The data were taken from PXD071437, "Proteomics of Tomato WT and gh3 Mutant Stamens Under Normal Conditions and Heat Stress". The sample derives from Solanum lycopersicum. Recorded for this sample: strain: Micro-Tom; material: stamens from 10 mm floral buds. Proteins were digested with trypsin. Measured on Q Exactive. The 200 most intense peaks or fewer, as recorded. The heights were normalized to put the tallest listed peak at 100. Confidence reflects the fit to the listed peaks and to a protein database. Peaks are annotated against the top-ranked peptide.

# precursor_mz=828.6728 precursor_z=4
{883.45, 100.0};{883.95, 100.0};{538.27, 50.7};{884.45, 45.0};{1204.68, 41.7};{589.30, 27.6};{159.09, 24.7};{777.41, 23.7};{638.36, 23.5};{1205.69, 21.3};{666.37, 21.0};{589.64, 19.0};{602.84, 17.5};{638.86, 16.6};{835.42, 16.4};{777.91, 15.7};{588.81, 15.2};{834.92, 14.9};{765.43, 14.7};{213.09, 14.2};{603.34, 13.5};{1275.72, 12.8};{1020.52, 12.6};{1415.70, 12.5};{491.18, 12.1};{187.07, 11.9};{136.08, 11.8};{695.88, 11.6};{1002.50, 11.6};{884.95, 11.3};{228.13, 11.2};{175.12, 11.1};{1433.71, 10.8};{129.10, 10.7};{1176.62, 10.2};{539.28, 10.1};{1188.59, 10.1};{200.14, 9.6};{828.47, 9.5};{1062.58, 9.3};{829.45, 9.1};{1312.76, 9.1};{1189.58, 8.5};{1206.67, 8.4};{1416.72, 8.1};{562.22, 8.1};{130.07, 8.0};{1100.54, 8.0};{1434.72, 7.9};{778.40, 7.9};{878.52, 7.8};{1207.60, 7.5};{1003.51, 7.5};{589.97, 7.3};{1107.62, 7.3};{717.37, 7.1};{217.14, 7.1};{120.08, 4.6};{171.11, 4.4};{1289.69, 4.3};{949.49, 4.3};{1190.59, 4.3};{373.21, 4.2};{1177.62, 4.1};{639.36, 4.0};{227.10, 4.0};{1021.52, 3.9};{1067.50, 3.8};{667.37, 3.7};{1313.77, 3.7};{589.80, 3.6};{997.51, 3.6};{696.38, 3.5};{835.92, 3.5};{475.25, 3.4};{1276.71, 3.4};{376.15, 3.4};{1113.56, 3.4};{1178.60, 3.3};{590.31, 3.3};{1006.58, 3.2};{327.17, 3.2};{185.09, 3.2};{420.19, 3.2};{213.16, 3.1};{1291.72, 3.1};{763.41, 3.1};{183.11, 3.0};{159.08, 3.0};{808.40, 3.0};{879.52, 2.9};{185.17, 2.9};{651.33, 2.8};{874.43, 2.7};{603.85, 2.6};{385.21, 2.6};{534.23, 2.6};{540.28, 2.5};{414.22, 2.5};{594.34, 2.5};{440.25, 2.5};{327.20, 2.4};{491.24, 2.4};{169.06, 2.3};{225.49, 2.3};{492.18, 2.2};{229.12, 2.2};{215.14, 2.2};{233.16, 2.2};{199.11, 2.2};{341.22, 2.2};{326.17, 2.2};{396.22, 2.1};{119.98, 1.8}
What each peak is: 883.45 y15++ | 883.95 y15++ isotope | 538.27 y4 | 884.45 y15++ 2nd isotope | 1204.68 y10 | 589.30 y15+++ | 159.09 imm(W) | 777.41 y13++ | 638.36 y11++ | 1205.69 y10 isotope | 666.37 y5 | 589.64 y15+++ isotope | 602.84 y10++ | 638.86 y11++ isotope | 835.42 y14++ isotope | 777.91 y13++ isotope | 834.92 y14++ | 765.43 y6 | 213.09 int. PD | 603.34 y10++ isotope | 1275.72 y11 | 1020.52 b11 | 1415.70 b14-H2O | 491.18 int. PDYD | 187.07 b2 | 136.08 imm(Y) | 695.88 y12++ | 1002.50 b11-H2O | 884.95 y15++ 3rd isotope | 228.13 int. LN | 175.12 y1 | 1433.71 b14 | 539.28 y4 isotope | 1188.59 b12-H2O | 200.14 int. LN-CO | 1416.72 b14-H2O isotope | 562.22 int. PDYDA | 1434.72 b14 isotope | 878.52 y7 | 1003.51 b11-H2O isotope | 589.97 y15+++ 2nd isotope | 1107.62 y9 | 717.37 b14++ | 171.11 int. AV | 639.36 y11++ 2nd isotope | 1021.52 b11 isotope | 667.37 y5 isotope | 696.38 y12++ isotope | 835.92 y14++ 2nd isotope | 1276.71 y11 isotope | 376.15 int. PDY | 590.31 y15+++ 3rd isotope | 1006.58 y8 | 327.17 int. PTQ | 185.09 int. PD-CO | 213.16 int. LV | 159.08 a2 | 879.52 y7 isotope | 185.17 int. LV-CO | 651.33 b13-H2O++ | 874.43 y15-H2O++ | 603.85 y10++ 2nd isotope | 540.28 y4 2nd isotope | 414.22 int. WLN | 594.34 y10-NH3++ | 440.25 int. PTQL | 169.06 b2-H2O | 492.18 int. PDYD isotope | 199.11 int. PT | 326.17 int. IPD
Possible peptides:
1) EGAPTAVSHGLWLNIPDYDAPTQLVKPHER (99%)
Modifications: none | Calculated mass: 3310.6735 Da | Precursor error: -3.4 ppm | Intensity explained: 81% | Bond coverage: 16 of 29 | Organism: Solanum lycopersicum | Precursor neutral mass: 3310.662 Da